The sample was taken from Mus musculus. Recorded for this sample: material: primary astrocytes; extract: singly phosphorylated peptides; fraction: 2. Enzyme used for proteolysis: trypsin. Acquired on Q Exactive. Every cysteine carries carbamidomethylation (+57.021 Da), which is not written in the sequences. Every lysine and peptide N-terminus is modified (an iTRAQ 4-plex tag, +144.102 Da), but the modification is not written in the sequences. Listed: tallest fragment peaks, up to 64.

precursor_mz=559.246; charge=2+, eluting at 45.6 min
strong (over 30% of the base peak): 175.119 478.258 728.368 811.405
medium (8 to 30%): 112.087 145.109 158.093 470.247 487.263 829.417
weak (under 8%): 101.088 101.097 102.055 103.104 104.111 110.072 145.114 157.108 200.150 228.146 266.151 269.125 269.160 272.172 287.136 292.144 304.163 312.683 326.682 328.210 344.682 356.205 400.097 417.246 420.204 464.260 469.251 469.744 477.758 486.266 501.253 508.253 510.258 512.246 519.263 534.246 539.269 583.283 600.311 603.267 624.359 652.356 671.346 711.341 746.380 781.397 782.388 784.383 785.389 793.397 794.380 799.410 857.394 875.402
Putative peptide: M(ox)GANS(ph)LER
Estimated confidence: 99%
PTMs: oxidation on M1 and phosphorylation on S5 | Calculated monoisotopic mass: 1116.4757 Da | Intensity explained: 34% | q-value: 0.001 | Organism: Mus musculus
Fragment ions:
175.119	y1
728.368	y7-H3PO4
470.247	b4-CH4SO
112.087	imm(R-NH3)
145.109	intact tag
158.093	y1-NH3
510.258	precursor-H3PO4++
356.205	b3-CH4SO
417.246	y3
600.311	y5-H3PO4
304.163	y2
486.266	y4-H3PO4
102.055	imm(E)
671.346	y6-H3PO4
603.267	b5-H3PO4
292.144	b1
287.136	y2-NH3
420.204	b3
157.108	y1-H2O
534.246	b4